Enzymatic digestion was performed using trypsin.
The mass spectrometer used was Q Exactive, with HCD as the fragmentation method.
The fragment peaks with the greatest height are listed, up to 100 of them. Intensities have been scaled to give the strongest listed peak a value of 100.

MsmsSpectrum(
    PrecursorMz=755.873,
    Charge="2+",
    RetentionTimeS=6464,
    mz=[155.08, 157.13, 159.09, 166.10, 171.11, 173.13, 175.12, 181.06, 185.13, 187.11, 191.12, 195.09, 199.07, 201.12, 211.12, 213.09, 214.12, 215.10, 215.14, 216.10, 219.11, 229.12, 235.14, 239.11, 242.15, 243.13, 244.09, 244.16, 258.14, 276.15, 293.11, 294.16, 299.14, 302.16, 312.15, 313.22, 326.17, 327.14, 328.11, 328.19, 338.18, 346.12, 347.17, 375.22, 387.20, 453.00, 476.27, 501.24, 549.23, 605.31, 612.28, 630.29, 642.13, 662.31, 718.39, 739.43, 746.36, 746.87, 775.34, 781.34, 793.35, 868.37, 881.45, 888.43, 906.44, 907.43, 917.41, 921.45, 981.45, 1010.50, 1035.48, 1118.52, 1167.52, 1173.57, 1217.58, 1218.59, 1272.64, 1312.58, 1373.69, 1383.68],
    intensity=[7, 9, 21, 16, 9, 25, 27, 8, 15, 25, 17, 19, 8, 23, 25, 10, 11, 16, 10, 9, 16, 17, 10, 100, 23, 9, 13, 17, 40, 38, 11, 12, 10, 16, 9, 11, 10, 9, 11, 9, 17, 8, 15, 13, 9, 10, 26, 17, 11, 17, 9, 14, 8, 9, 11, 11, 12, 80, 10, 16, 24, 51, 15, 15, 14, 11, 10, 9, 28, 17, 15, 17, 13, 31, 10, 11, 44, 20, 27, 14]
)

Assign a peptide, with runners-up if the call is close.
HTVYEYLETVEK - confident, 99%

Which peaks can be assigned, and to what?
239.11 b2+; 746.87 precursor-H2O++; 1272.64 y10+; 258.14 y2-H2O+; 276.15 y2+; 1173.57 y9+; 1373.69 y11+; 476.27 y4+; 211.12 a2+; 173.13 internal-TV-CO; 793.35 b6+; 201.12 internal-TV; 1010.50 y8+; 1118.52 b9-H2O+; 229.12 internal-VE; 605.31 y5+; 338.18 b3+; 501.24 b4+; 881.45 y7+; 1035.48 b8+; 888.43 b7-H2O+; 906.44 b7+; 630.29 b5+; 375.22 y3+; 718.39 y6+; 293.11 internal-YE; 1218.59 b10-H2O+ 13C; 775.34 b6-H2O+; 215.14 internal-LE-CO; 1217.58 b10-H2O+; 612.28 b5-H2O+; 243.13 internal-LE